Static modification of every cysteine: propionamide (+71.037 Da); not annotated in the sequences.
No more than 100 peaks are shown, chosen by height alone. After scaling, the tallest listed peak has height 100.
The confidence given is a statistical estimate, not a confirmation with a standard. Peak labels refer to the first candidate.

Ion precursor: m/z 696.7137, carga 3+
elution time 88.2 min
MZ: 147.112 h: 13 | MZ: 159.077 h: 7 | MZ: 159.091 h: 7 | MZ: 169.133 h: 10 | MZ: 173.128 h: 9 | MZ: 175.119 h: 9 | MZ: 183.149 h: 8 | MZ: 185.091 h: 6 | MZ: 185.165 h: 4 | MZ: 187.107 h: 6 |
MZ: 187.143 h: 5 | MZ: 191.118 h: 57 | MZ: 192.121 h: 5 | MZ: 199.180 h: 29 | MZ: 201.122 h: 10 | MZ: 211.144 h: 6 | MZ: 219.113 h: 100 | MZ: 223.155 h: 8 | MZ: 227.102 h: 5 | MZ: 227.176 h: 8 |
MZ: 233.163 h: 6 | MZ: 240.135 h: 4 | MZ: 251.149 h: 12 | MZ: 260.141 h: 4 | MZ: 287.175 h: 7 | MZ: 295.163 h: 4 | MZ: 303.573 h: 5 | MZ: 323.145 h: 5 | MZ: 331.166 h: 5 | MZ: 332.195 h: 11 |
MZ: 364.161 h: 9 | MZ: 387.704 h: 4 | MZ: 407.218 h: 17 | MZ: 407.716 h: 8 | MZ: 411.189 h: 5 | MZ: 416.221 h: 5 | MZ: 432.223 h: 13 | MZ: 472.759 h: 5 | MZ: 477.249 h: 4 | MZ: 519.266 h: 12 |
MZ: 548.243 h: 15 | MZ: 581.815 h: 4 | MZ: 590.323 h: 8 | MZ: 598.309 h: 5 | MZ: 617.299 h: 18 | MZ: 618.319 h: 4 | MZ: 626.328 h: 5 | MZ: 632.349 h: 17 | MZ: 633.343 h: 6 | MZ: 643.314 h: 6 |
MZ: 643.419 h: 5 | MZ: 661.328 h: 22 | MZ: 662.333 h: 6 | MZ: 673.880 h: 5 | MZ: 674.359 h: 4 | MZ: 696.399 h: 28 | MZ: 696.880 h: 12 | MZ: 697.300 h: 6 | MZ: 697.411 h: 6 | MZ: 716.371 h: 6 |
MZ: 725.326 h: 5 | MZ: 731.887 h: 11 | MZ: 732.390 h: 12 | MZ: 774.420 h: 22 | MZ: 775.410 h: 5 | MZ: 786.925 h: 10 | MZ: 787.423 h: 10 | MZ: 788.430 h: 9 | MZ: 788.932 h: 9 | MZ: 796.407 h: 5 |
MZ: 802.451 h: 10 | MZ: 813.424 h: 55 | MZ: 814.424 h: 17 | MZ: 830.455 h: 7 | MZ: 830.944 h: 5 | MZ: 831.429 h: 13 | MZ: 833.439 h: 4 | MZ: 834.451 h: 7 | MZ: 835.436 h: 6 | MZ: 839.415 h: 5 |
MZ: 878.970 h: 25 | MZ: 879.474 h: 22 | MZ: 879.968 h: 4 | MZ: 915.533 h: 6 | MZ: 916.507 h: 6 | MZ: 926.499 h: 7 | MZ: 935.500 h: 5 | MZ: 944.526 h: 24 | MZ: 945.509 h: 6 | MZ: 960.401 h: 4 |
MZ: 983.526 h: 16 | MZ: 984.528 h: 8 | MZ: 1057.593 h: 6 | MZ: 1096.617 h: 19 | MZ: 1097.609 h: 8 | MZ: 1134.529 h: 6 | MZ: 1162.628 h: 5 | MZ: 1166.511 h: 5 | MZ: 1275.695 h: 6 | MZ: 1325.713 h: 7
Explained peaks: {"295.163": "y(2)", "432.223": "y(3)", "617.299": "y(5)", "716.371": "y(6)", "813.424": "y(7)", "407.218": "y(7)^2+", "926.499": "y(8)", "983.526": "y(9)", "1096.617": "y(10)", "673.880": "y(12)^2+", "786.925": "y(14)^2+", "830.455": "y(15)^2+", "878.970": "y(16)^2+", "935.500": "y(17)^2+", "219.113": "b(2)", "332.195": "b(3)", "1162.628": "b(11)", "581.815": "b(11)^2+", "1275.695": "b(12)", "796.407": "y(7)-NH3", "945.509": "b(18)-NH3^2+", "191.118": "a(2)", "183.149": "internal LP-CO", "185.091": "internal PS", "199.180": "internal IL-CO", "211.144": "internal LP", "223.155": "internal HI-CO", "227.102": "internal PE", "227.176": "internal IL", "251.149": "internal HI", "323.145": "internal GQH", "364.161": "internal PEH", "411.189": "internal PSPE", "519.266": "internal PVGQH", "548.243": "internal PSPEH", "590.323": "internal PEHIL", "632.349": "internal PVGQHI", "661.328": "internal PSPEHI", "192.121": "a(2) 13C", "407.716": "y(7)^2+ 13C", "662.333": "internal PSPEHI 13C", "787.423": "y(14)^2+ 13C", "814.424": "y(7) 13C", "879.474": "y(16)^2+ 13C", "879.968": "y(16)^2+ 13C2", "984.528": "y(9) 13C"}
Proposed sequence: FALPSPEHILGLPVGQHIY
How sure: 0.99
Elemental formula: C100H150N24O25
Theoretical neutral mass: 2087.1204 Da
Error: -0.5 ppm
Source protein: NADH-cytochrome b5 reductase 3 (CYB5R3, P07514)
Species: Bos taurus

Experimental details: The biological material was derived from Bos taurus. Experimental condition: strain: German Holstein; material: kidney cortex and medulla; medium: total mixed ration, 15% crude protein. Protease for the digest: trypsin. Acquisition was done on Q Exactive HF.